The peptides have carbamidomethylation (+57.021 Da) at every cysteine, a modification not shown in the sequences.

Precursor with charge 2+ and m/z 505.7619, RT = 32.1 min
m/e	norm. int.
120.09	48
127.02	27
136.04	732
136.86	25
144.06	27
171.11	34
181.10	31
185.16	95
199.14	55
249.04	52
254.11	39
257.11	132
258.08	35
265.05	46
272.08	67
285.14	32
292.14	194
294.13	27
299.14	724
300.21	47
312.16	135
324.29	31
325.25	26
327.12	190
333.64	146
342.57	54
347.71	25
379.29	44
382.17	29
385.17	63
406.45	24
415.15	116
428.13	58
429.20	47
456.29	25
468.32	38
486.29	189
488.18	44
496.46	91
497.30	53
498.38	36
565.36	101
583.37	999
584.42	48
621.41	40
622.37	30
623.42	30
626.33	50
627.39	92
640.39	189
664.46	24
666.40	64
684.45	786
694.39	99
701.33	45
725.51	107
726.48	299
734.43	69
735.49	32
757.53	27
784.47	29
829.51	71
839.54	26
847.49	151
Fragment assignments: y1 = 185.16, y2 = 272.08, y5^2+ = 292.14, a2 = 299.14, b2 = 327.12, y3 = 385.17, b3 = 428.13, y4-H2O = 468.32, y4 = 486.29, y5-H2O = 565.36, y5 = 583.37, y5 M+1 = 584.42, b5 = 626.33, y6-H2O = 666.40, y6 = 684.45, y7-H2O = 829.51, y7 = 847.49
Candidates: {"YYTPTISR[Label:13C(6)15N(4)]": "near certain, 99%"}
Modifications: a heavy SILAC label on R8
Calculated monoisotopic mass: 1009.5108 Da
Mass error: -1.6 ppm
Matched intensity: 53%
From protein: Proteasome subunit beta type-2 (PSMB2, P49721)
Residues: 146-153
Protein's organism: Homo sapiens

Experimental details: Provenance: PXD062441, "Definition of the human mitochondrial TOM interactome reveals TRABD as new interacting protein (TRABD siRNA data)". Species: Homo sapiens. The study maps the human mitochondrial TOM complex interactome and identifies TRABD as a new interactor. In this dataset, HEK293 cells were treated with TRABD siRNA or non-targeting siRNA, SILAC labelled, and lysates were mixed to measure the effect of TRABD knockdown on the cellular proteome, in four biological replicates with a label switch. The sample: strain: HEK293 Flp-In T-REx; material: whole cell lysate; medium: SILAC DMEM high glucose with 10% dialyzed FBS; time: 72 h after siRNA transfection; silac mix: TRABD siRNA versus non-targeting siRNA. The digest was prepared with trypsin. Mass spectrometer Orbitrap Ascend, fragmentation HCD. The fragment scans are low resolution (about ±0.5 m/z).